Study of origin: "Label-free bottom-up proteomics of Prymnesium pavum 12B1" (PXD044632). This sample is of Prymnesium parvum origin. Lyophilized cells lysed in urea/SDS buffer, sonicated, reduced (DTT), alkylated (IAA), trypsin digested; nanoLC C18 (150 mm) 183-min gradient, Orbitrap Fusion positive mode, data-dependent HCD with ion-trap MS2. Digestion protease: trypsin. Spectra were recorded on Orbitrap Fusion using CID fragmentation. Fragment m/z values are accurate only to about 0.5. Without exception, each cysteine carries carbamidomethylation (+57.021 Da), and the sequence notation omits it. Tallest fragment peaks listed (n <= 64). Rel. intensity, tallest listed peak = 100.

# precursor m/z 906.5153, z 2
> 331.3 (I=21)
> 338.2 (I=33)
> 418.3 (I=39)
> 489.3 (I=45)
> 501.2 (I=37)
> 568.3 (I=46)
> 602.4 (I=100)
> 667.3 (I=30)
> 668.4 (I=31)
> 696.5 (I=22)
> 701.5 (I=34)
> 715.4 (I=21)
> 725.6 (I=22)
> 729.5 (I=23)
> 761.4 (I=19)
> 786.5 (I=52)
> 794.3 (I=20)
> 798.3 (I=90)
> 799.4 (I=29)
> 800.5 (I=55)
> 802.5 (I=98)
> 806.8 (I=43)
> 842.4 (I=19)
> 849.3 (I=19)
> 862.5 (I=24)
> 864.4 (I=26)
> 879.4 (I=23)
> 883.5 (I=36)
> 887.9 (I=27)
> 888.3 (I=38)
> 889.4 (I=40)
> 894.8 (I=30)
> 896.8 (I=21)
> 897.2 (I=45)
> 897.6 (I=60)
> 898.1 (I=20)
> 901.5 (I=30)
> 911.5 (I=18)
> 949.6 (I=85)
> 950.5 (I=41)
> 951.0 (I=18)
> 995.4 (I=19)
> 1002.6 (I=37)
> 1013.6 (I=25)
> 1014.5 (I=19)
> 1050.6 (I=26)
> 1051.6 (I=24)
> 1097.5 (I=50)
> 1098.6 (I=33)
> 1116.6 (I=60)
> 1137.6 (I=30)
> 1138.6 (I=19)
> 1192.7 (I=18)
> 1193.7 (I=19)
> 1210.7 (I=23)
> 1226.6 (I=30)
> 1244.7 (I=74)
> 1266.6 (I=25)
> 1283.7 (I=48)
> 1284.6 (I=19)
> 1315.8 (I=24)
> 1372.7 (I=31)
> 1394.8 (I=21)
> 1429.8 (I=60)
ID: VLGLGGAQNTVTVLASGVR [99%]
PTMs: none | Molecular formula: C78H138N24O25 | Calculated monoisotopic mass: 1811.0265 Da | Precursor error: -5.8 ppm | Matched intensity: 44% | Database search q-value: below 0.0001 | From protein: Ras-GAP domain-containing protein (AB1Y20_012070, A0AB34IN32) | Protein's organism: Prymnesium parvum | Precursor neutral mass: 1811.016 Da | Residues the ladder does not order: V1-L2, G3-L4, G17-R19
Assigned peaks: 331.3 (y3) | 418.3 (y4) | 489.3 (y5) | 568.3 (b7) | 602.4 (y6) | 668.4 (a8) | 696.5 (b8) | 701.5 (y7) | 715.4 (y15²⁺) | 800.5 (y17²⁺) | 802.5 (y8) | 897.6 (parent-H2O²⁺) | 901.5 (y9) | 911.5 (b10) | 1002.6 (y10) | 1116.6 (y11) | 1192.7 (b13-H2O) | 1193.7 (b13-NH3) | 1210.7 (b13) | 1244.7 (y12) | 1315.8 (y13) | 1372.7 (y14) | 1394.8 (b15) | 1429.8 (y15)